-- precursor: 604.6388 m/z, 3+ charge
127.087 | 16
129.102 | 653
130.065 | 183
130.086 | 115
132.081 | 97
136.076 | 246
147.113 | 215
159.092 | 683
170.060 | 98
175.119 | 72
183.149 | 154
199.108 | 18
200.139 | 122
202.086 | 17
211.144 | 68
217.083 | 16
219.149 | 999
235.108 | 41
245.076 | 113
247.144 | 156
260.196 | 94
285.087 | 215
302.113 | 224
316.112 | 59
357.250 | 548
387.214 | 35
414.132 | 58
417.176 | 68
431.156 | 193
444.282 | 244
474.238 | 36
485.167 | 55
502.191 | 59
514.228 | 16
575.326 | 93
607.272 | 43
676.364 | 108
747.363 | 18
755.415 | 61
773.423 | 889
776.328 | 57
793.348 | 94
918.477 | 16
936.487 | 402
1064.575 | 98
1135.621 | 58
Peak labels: {"y1 +K": 147.113, "y2 +L": 260.196, "y3 +P": 357.250, "y4 +S": 444.282, "y5 +M": 575.326, "y6 +T": 676.364, "y7 +P": 773.423, "y7++": 387.214, "y8 +Y": 936.487, "y9 +K": 1064.575, "y10 +A": 1135.621, "b2 +FV": 247.144, "y1-H2O": 129.102, "y1-NH3": 130.086, "y7-H2O": 755.415, "y8-H2O": 918.477, "a2": 219.149, "internal PL-CO": 183.149, "internal PT": 199.108, "internal AK": 200.139, "internal PL": 211.144, "internal DE-CO": 217.083, "internal DE": 245.076, "internal WD": 302.113, "internal DEA": 316.112, "internal WDE": 431.156, "internal WDEA": 502.191, "imm(Y)": 136.076, "imm(W)": 159.092}
Likeliest peptide: FVWDEAKYPTMSPLK (prob. 99%)
Modified residues: none; Cleavages seen: 11 of 14; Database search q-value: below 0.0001; From protein: V-type proton ATPase subunit C (VHA-C, Q9SDS7); Order taken from the database: F1-V2, W3-E5

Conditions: The sample is from Arabidopsis thaliana. The study sought candidate interactors of post-Golgi Rab GTPases in Arabidopsis roots. GFP-tagged RAB-A5c, RAB-A2a and RAB-G3f were pulled down with anti-GFP beads from crosslinked microsomes, with untagged wild-type Col-0 plants as control, about three replicates per line. Interactor lists were ranked by comparing the proteomes. The sample: strain: Col-0; material: roots; treatment: naphthyl acetic acid; dose: 5 µM; time: 3 days after treatment (17 days growth); medium: 0.3x Murashige and Skoog, 1% sucrose, liquid; extract: anti-GFP co-immunoprecipitation of crosslinked microsomes. Proteins were cut into peptides with trypsin. Instrument: Q Exactive.